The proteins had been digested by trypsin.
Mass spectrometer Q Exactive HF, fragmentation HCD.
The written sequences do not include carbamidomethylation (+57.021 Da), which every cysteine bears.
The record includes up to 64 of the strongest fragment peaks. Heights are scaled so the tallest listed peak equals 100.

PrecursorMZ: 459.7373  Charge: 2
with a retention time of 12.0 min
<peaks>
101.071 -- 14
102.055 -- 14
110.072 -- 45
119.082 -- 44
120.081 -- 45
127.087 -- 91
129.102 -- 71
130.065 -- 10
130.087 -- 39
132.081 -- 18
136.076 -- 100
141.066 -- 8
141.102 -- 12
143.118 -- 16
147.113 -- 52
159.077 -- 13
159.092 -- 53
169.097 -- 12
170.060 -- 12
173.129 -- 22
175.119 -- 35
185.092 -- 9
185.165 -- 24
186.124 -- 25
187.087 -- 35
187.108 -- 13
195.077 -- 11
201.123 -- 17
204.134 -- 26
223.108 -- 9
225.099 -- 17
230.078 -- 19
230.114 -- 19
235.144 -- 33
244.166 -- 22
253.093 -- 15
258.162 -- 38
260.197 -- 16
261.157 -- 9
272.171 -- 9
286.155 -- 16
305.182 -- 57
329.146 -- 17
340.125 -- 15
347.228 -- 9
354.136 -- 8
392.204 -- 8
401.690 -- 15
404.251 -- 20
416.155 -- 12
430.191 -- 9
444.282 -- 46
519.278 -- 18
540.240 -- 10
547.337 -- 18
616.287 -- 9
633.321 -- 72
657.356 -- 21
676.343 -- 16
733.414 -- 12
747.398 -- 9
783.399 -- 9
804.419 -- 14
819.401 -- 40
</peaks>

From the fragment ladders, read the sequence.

Precursor m/z = 459.7373, charge = 2+, neutral mass = 917.460 Da.

For the y series, read from the C-terminus and start from water plus a proton (19.018):
y1 147.113: +128.095 = K
y2 204.134: +57.021 = G
y3 305.182: +101.048 = T
y4 404.251: +99.069 = V
y5 519.278: +115.027 = D
y6 633.321: +114.043 = N
y7 819.401: +186.080 = W
Mass difference, last y ion to MH+: 99.07 = V

Calculated mass 917.461 Da; matched peptide VWNDVTGK.

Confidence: 99%
Assignments: 129.10 [y_1-H2O], 130.09 [y_1-NH3], 147.11 [y_1], 159.09 [imm W], 186.12 [y_2-H2O], 187.11 [y_2-NH3], 204.13 [y_2], 258.16 [a_2], 286.16 [b_2], 305.18 [y_3], 329.15 [internal NDV], 401.69 [y_7-NH3++], 404.25 [y_4], 416.16 [internal WND], 430.19 [internal NDVT], 519.28 [y_5], 633.32 [y_6], 819.40 [y_7]